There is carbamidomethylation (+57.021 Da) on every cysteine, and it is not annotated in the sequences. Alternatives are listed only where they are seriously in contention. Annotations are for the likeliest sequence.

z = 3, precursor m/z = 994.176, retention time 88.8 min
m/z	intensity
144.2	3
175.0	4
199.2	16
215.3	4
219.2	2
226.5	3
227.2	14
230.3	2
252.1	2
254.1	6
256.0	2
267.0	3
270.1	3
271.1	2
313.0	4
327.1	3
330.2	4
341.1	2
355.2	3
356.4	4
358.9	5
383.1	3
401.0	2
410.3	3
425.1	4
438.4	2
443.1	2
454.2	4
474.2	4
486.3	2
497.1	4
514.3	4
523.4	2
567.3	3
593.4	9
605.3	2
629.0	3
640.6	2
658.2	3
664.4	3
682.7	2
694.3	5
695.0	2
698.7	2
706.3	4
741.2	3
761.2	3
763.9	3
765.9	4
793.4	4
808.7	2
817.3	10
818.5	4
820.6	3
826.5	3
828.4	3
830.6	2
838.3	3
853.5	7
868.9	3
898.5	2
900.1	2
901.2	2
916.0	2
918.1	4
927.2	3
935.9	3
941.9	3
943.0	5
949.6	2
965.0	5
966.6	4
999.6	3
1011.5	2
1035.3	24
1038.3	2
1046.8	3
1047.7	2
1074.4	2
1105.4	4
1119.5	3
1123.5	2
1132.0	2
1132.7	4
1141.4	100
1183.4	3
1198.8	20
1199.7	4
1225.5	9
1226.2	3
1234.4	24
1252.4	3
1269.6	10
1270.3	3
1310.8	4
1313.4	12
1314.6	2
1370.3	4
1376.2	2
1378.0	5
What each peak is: y5 593.4 | y6 +I 706.3 | y7 +F 853.5 | y8 +I 966.6 | y12 1310.8 | y19²⁺ 1035.3 | y21²⁺ +PD 1141.4 | y22²⁺ +D 1198.8 | y23²⁺ +A 1234.4 | y24²⁺ +A 1269.6 | b2 +LL 227.2 | b3 +E 356.4 | b5 +SA 514.3 | y23-H2O³⁺ 817.3 | a2 199.2 | y23-H2O²⁺ or y23-NH3²⁺ 1225.5 | y25²⁺ or b26-H2O²⁺ 1313.4
Candidate: LLESAADPDGTIRPFSGATDIFITPGYR
Chance of being right: 99%
Other possibilities: none in contention
Explained intensity: 52%
Protein's organism: Methylorubrum extorquens
Precursor neutral mass: 2979.506 Da
Residues whose order the peaks leave open: P8-D9, G10-S16, G17-D20, T24-R28

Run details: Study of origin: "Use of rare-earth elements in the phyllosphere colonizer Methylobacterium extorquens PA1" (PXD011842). Source species: Methylorubrum extorquens PA1. Conditions of this sample: strain: PA1; material: bacterial cells. Protein digestion was performed with trypsin. Fragmentation was carried out by HCD, with Orbitrap Fusion as the instrument. Fragment tolerance: 0.5 m/z.